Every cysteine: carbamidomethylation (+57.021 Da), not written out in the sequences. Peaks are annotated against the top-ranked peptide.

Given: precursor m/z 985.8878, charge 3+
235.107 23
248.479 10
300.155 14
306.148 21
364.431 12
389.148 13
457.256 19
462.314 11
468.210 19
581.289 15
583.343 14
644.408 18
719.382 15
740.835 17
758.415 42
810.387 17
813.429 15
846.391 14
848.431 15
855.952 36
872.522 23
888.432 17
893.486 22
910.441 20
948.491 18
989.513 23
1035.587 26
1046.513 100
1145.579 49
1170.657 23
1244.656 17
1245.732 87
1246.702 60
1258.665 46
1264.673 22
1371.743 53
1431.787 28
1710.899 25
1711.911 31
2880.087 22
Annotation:
644.41  y(6)
872.52  y(8) +LD
1035.59  y(9) +Y
1245.73  y(11) +PL
1431.79  y(13) +GE
893.49  y(17)++
1264.67  y(23)++
457.26  b(8)++
1170.66  b(10) +KE
1710.90  b(16)
855.95  b(16)++
300.16  int(LGE)
1711.91  b(16) iso1
Best candidate: TINVLDRTKEPGSLGEPLYLDVVSALR (very likely)
Modified residues: none
Formula: C131H219N35O42
Monoisotopic mass: 2954.6077 Da
Share of listed intensity explained: 35%
Bonds covered: 8 of 26
Protein: Pyruvate:ferredoxin oxidoreductase (nifJ, B0MBA7)
Organism: Anaerostipes caccae
Measured neutral mass: 2954.642 Da

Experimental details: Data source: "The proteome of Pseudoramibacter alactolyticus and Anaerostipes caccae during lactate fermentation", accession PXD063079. Organisms in this study: Anaerostipes caccae and Pseudoramibacter alactolyticus. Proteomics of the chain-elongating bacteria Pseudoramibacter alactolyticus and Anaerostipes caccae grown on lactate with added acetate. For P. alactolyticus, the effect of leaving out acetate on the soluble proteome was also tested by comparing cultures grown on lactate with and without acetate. Sample details: material: cells; time: mid-exponential phase. The proteins were cleaved with trypsin. Instrument = Q Exactive; fragmentation = HCD.